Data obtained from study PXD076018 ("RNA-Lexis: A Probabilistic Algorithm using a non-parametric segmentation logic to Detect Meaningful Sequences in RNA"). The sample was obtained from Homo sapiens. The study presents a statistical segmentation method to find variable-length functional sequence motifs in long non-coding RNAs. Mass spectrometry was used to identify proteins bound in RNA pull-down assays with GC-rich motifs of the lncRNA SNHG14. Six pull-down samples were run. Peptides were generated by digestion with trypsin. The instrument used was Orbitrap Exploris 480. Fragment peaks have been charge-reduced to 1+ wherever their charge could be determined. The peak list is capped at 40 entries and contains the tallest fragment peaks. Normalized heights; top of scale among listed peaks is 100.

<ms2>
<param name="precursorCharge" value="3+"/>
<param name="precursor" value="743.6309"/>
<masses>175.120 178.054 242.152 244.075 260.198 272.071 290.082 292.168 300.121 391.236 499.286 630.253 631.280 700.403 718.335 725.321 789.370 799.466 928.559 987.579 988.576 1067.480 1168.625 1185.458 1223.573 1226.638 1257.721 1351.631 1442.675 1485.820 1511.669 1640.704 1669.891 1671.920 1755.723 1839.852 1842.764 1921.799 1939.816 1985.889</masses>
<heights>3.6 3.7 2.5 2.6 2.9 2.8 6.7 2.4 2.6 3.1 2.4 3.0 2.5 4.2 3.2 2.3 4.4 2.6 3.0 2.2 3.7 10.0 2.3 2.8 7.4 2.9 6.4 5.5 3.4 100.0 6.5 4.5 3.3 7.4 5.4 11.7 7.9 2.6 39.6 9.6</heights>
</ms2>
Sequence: EC[+57.0215]PSDEC[+57.0215]GAGVFMASH[+57.0215]FDR (confidence 0.55); or EC[+57.0215]PSDEC[+57.0215]GAGVFMASHFD[+57.0215]R (confidence 0.15)
Positional isomers that this scan does not fully resolve.
Measured neutral mass: 2227.871 Da
Labelled peaks (top candidate): y1 at 175.12; y5 at 718.34; y6 at 789.37; y8 at 1067.48; y10 at 1223.57; y12 at 1351.63; y13 at 1511.67; y14 at 1640.70; y15 at 1755.72; y16 at 1842.76; y17 at 1939.82; b2 at 290.08; y17-18 at 1921.80; b2-18 at 272.07; internal-PSD at 300.12